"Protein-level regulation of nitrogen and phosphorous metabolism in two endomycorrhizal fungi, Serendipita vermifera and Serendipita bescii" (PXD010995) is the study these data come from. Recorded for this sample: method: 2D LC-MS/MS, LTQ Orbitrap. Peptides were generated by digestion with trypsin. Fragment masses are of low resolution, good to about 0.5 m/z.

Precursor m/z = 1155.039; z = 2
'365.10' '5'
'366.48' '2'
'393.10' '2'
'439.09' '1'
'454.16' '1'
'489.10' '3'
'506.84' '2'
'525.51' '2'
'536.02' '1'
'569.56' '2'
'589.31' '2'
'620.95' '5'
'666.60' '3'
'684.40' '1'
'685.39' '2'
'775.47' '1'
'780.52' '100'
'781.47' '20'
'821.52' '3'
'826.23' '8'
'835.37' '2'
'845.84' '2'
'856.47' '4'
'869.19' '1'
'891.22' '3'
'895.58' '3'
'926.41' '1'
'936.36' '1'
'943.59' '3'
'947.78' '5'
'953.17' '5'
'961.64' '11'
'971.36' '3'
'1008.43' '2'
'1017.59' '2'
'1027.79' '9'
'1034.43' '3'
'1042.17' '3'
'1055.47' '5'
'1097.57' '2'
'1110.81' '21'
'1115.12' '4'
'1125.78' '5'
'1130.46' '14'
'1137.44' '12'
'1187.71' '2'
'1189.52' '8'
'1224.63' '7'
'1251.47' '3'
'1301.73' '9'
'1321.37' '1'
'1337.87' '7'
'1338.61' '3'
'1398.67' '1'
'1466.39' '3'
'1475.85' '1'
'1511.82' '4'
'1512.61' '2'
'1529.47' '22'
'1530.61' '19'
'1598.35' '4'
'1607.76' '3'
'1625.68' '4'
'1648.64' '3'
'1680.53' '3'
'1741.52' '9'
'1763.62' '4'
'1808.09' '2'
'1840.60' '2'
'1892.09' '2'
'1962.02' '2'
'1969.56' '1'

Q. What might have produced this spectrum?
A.
- DLINIDATDSGGELDPHGADQR - 0.99

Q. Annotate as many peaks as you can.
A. 489.10 (y4); 780.52 (y7); 781.47 (y7 13C); 856.47 (b8); 943.59 (a9); 971.36 (b9); 1008.43 (y9); 1137.44 (y10); 1251.47 (y12); 1301.73 (b13); 1338.61 (y13); 1529.47 (b15); 1530.61 (b15 13C); 1607.76 (y16-H2O); 1625.68 (y16); 1763.62 (b17)

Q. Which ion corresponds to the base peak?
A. The ion at m/z 780.52 is y7, corresponding to the last 7 residues (PHGADQR), charge 1+.

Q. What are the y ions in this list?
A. y4, y7, y9, y10, y12, y13 and y16.

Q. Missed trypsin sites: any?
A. Zero.

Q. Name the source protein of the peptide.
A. Macrofage activating glycoprotein (M408DRAFT_332704, A0A0C2W8Q9), residues 135 to 156.